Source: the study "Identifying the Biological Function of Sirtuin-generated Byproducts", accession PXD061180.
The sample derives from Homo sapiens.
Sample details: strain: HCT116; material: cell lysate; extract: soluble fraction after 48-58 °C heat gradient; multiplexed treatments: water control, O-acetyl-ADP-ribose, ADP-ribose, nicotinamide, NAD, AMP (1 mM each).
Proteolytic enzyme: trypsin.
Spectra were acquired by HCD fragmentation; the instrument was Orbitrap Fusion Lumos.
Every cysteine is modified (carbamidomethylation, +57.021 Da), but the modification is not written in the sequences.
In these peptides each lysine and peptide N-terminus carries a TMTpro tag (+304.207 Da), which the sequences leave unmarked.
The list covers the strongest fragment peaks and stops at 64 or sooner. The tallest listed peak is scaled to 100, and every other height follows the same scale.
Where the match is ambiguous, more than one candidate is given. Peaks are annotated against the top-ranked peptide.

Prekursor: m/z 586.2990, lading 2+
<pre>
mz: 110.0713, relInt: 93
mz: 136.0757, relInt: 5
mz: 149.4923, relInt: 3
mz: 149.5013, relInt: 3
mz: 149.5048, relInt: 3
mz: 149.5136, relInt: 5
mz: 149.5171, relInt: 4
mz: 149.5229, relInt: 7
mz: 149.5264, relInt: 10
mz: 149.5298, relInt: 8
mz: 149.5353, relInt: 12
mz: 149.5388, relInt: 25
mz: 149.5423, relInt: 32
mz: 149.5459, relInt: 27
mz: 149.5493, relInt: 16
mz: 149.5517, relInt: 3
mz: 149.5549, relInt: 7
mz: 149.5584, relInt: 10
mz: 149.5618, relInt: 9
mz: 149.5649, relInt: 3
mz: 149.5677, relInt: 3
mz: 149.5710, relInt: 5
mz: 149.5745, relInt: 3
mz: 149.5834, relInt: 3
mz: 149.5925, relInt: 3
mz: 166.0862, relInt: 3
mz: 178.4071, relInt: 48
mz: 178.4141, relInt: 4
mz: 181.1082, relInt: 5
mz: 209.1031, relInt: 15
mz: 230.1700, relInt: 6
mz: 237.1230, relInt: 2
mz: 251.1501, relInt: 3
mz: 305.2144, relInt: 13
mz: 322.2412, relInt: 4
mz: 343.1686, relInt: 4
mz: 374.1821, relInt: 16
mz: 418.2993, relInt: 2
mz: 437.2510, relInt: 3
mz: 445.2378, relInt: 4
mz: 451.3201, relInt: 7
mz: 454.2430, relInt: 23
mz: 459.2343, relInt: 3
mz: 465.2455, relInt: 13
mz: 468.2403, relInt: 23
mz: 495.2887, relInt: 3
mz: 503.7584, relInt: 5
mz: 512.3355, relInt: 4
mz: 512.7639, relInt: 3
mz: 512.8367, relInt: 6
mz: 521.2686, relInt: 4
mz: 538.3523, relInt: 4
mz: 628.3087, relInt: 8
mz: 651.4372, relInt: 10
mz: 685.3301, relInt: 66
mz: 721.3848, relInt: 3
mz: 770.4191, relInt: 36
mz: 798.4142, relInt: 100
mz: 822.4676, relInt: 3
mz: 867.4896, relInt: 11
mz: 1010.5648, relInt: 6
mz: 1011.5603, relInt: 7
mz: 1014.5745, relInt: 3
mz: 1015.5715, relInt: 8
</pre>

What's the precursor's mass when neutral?
1170.583 Da = 2 × (m/z − 1.00728).

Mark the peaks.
{"110.0713": "Imm-H", "136.0757": "Imm-Y", "166.0862": "y1+", "181.1082": "int HA-CO", "209.1031": "int HA", "237.1230": "y2+", "251.1501": "int LH", "305.2144": "cleaved tag", "374.1821": "y3+", "437.2510": "a1+", "459.2343": "b5-H2O++", "465.2455": "b1+", "468.2403": "b5++", "503.7584": "b6++", "628.3087": "b2+", "685.3301": "b3+", "770.4191": "a4+", "798.4142": "b4+"}

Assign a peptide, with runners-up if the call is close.
CYGLHAF
Chance of being right: 98%

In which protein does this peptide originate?
Peroxisomal acyl-coenzyme A oxidase 1 (ACOX1, Q15067), residues 199 to 205.

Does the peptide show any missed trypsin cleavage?
Zero missed sites.

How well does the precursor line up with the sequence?
The calculated m/z is 586.2981, so the error is +1.5 ppm.

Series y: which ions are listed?
y1, y2 and y3.